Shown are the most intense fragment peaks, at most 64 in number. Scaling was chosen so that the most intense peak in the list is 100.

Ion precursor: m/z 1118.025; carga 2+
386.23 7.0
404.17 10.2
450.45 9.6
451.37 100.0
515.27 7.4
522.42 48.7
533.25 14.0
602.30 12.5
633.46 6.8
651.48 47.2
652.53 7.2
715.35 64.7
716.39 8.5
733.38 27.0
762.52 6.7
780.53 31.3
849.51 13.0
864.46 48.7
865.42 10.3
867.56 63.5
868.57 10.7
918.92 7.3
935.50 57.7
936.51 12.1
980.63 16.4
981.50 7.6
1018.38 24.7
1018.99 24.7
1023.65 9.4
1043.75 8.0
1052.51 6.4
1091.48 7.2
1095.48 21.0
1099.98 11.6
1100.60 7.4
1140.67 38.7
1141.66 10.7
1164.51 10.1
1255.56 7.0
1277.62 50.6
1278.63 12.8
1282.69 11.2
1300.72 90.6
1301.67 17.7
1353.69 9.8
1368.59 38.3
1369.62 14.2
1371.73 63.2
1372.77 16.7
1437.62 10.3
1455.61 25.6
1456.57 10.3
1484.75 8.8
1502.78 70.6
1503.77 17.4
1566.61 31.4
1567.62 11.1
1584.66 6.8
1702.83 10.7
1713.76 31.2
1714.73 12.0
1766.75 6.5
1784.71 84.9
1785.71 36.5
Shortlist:
1. (+42.01)-M(+15.99)TLESIMAC(+57.02)C(+57.02)LSEEAK(+304.21) - 99%
Formula: C85[13C]7H156N20[15N]2O33S4
Calculated mass: 2234.0264 Da
Share of listed intensity explained: 88%
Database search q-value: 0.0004
Ions assigned: 451.37 = y1, 1300.72 = y8, 1784.71 = b15, 1502.78 = y10, 715.35 = b6-H2O, 867.56 = y5, 1371.73 = y9, 935.50 = b8, 864.46 = b7, 522.42 = y2, 651.48 = y3, 1140.67 = y7, 1368.59 = b11, 1785.71 = b15+i, 1566.61 = b13-H2O, 780.53 = y4, 1713.76 = b14, 733.38 = b6, 1455.61 = b12, 1095.48 = b9, 1301.67 = y8+i, 1503.77 = y10+i, 1372.77 = y9+i, 980.63 = y6, 1369.62 = b11+i, 533.25 = b4, 849.51 = y5-H2O, 602.30 = b5-H2O, 936.51 = b8+i, 1714.73 = b14+i, 1282.69 = y8-H2O, 1567.62 = b13-H2O+i, 868.57 = y5+i, 1141.66 = y7+i, 1702.83 = y12, 1437.62 = b12-H2O, 865.42 = b7+i, 1456.57 = b12+i, 404.17 = b3, 1353.69 = y9-H2O, 1023.65 = y15(2+), 1484.75 = y10-H2O, 716.39 = b6-H2O+i, 981.50 = y6+i, 515.27 = b4-H2O, 652.53 = y3+i, 386.23 = b3-H2O, 1255.56 = b10, 1584.66 = b13, 633.46 = y3-H2O, 762.52 = y4-H2O, 1766.75 = b15-H2O

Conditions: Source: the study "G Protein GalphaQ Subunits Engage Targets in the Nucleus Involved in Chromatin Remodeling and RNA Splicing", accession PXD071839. Derived from Homo sapiens. Recorded for this sample: strain: HEK293A; material: cells; extract: streptavidin pulldown of biotinylated proteins; multiplexed conditions: Galphaq(Q209L)-TurboID, Galphaq(wild type)-TurboID, TurboID-CaaX control. The protein sample was treated with trypsin for digestion. The spectra come from Orbitrap Fusion, and fragmentation was by CID. MS2 resolution: low (0.5 m/z tolerance).